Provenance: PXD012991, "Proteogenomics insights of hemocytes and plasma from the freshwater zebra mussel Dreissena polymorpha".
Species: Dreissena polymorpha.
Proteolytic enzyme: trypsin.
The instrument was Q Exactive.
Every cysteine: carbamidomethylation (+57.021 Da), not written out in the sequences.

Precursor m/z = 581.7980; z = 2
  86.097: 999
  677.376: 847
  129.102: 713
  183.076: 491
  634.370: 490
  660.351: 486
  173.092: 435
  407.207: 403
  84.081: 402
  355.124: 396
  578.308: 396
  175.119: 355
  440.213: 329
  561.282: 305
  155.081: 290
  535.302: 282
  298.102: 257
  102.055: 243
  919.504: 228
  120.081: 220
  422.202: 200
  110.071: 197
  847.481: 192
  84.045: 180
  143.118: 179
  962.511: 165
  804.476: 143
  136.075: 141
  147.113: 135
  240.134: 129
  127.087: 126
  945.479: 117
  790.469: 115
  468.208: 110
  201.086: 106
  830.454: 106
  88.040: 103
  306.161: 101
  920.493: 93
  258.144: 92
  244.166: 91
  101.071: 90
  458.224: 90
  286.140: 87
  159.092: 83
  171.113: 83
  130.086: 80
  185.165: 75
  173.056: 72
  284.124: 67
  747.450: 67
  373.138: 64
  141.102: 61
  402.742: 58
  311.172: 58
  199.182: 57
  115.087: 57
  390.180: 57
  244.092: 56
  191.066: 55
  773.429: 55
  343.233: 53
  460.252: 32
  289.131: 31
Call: EADGIVK(carb)TMR (strong)
Modified residues: carbamylation on K7
Monoisotopic mass: 1161.5812 Da
Error: +0.2 ppm
Explained intensity: 59%
Bond coverage: 8 of 9
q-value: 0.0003
Organism: Dreissena polymorpha
Precursor neutral mass: 1161.581 Da
Order not shown by the fragments: E1-A2
Peak assignments:
| m/z | ion |
|---|---|
| 84.05 | immonium E-18 |
| 86.10 | immonium L/I |
| 88.04 | immonium D |
| 102.06 | a_1 |
| 143.12 | GI-28 internal |
| 171.11 | GI internal |
| 173.06 | DG internal |
| 173.09 | a_2 |
| 175.12 | y_1 |
| 183.08 | b_2-18 |
| 201.09 | b_2 |
| 244.09 | ADG internal |
| 286.14 | DGI internal |
| 289.13 | y_2-17 |
| 298.10 | b_3-18 |
| 306.16 | y_2 |
| 355.12 | b_4-18 |
| 373.14 | b_4 |
| 390.18 | y_3-17 |
| 407.21 | y_3 |
| 468.21 | b_5-18 |
| 561.28 | y_4-17 |
| 578.31 | y_4 |
| 660.35 | y_5-17 |
| 677.38 | y_5 |
| 773.43 | y_6-17 |
| 790.47 | y_6 |
| 830.45 | y_7-17 |
| 847.48 | y_7 |
| 945.48 | y_8-17 |
| 962.51 | y_8 |